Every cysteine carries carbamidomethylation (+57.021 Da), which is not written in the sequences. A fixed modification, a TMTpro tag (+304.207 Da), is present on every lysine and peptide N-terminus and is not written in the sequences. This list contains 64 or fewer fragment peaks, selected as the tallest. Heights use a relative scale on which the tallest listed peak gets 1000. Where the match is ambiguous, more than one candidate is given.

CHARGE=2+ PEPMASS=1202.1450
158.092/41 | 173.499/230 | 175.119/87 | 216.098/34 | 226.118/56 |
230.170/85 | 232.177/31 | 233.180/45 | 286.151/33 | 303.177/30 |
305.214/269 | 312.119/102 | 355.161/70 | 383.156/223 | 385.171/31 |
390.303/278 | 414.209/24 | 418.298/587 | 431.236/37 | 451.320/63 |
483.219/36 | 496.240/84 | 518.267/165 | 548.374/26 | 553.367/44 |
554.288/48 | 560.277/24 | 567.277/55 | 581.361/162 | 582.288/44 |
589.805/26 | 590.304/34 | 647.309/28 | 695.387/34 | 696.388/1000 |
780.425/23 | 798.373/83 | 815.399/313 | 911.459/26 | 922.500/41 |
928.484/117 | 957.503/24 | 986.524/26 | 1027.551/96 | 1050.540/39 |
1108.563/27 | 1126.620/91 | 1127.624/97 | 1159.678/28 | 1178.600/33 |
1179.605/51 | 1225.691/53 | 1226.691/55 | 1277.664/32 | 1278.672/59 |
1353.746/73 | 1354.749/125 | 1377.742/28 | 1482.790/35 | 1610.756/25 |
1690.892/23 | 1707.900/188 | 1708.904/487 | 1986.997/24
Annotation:
175.119,y1 +R
303.177,y2 +Q
431.236,y3 +Q
518.267,y4 +S
647.309,y5 +E
815.399,y7 +PA
928.484,y8 +L
1027.551,y9 +V
1126.620,y10 +V
1225.691,y11 +V
1353.746,y13 +GA
1482.790,y14 +E
1707.900,y16 +PQ
418.298,b1 +I
581.361,b2 +Y
696.388,b3 +D
1050.540,b6 +PQE
1178.600,b8 +GA
1277.664,b9 +V
158.092,y1-NH3
286.151,y2-NH3
414.209,y3-NH3
798.373,y7-NH3
911.459,y8-NH3
390.303,a1
553.367,a2
216.098,internal SQ
226.118,internal PQ
355.161,internal PQE
385.171,internal PAES
483.219,internal PQEGA
582.288,internal PQEGAV
305.214,cleaved tag
1127.624,y10 iso1
1226.691,y11 iso1
Peptide call: IYDPQEGAVVVLPAESQQR
Certainty: firm
Modified residues: only the fixed ones | Elemental formula: C100[13C]7H172N26[15N]2O34 | Calculated mass: 2402.2766 Da | Mass error: -0.5 ppm | Intensity explained: 68% | Backbone bonds with an ion: 15 of 18 | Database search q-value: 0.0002 | Neutral mass: 2402.275 Da | Order not shown by the fragments: P4-Q5, G7-A8, P13-A14

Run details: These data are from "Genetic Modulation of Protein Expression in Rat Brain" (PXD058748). organism=Rattus norvegicus. The protein sample was treated with trypsin for digestion. Mass spectrometer: Orbitrap Fusion. Fragmentation method: HCD.